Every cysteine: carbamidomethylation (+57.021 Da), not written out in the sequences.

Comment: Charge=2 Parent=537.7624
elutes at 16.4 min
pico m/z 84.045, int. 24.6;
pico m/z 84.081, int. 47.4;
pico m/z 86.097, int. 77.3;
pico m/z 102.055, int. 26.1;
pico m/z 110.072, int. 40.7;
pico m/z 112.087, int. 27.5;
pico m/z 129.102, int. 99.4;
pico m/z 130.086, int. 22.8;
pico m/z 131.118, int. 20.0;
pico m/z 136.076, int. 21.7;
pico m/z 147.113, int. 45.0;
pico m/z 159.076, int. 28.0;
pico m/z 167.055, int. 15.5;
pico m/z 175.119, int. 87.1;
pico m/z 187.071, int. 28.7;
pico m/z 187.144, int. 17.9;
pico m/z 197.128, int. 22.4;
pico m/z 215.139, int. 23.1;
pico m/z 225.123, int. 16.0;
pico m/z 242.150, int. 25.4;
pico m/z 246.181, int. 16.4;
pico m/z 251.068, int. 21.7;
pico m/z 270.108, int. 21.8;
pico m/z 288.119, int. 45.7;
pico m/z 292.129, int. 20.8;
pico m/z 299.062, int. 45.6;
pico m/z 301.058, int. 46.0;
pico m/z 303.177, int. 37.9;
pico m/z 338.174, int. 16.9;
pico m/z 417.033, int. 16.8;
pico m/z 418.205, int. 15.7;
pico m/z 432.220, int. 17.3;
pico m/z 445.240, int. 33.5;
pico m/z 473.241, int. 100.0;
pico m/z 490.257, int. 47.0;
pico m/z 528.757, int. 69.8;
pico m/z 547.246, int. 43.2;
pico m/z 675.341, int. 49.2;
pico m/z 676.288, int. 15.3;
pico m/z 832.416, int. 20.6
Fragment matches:
175.12: y1 +R
418.21: y3 +NE
547.25: y4 +E
676.29: y5 +E
473.24: y7++ +LR
225.12: b2-H2O
102.06: a1
215.14: a2
528.76: prec-H2O++
84.05: imm(E-H2O)
86.10: imm(L/I)
112.09: imm(R-NH3)
Candidate: ELREENER
Conf.: probable
Next best: none
Modified residues: none | Molecular formula: C42H71N15O18 | Monoisotopic mass: 1073.5102 Da | Precursor mass error: +0.1 ppm | Matched intensity: 37% | Cleavages seen: 5 of 7 | Stretches of unproven order: L2-R3, N6-E7

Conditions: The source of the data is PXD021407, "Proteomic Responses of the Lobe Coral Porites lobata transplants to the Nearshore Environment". Material from Porites lobata was analysed. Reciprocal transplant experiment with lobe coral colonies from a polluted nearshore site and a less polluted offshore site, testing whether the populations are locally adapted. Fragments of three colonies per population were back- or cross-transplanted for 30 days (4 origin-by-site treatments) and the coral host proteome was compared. Coral host S9 fraction in 6 M urea, centrifuged to remove zooxanthellae; reduced, alkylated, trypsin-digested; nanoLC C18 (5-35% acetonitrile, 90 min) on Q Exactive, top-20 DDA, triplicate injections, QC every 5th injection. The sample: material: coral fragment; extract: host S9 post-mitochondrial protein fraction, tryptic digest. Digestion of the proteins employed trypsin. Instrument and fragmentation method: Q Exactive, HCD.